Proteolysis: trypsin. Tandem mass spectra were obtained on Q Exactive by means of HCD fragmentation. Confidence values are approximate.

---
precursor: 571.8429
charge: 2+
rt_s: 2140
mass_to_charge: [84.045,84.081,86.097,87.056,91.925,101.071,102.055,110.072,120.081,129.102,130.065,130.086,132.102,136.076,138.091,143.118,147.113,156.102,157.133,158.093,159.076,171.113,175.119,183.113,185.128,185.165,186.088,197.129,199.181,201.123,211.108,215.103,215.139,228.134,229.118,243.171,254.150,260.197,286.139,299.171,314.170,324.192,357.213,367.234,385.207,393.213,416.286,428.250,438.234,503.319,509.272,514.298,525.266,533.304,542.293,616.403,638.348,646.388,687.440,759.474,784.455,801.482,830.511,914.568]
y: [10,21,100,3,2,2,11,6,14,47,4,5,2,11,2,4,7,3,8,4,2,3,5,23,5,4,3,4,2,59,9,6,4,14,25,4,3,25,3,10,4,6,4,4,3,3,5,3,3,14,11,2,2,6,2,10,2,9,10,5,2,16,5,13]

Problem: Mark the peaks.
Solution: 132.102: y1 | 260.197: y2 | 416.286: y4 | 503.319: y5 | 616.403: y6 | 687.440: y7 | 801.482: y8 | 914.568: y9 | 229.118: b2 | 243.171: y2-NH3 | 784.455: y8-NH3 | 211.108: b2-H2O | 324.192: b3-H2O | 438.234: b4-H2O | 509.272: b5-H2O | 102.055: a1 | 201.123: a2 | 157.133: AL-CO internal | 158.093: NA-CO internal | 185.128: AL internal | 186.088: NA internal | 228.134: LN internal | 299.171: LNA internal | 357.213: LSGV internal | 84.045: imm. E-H2O | 84.081: imm. K-NH3 | 86.097: imm. L/I | 87.056: imm. N

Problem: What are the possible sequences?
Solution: EVLNALSGVKL [high]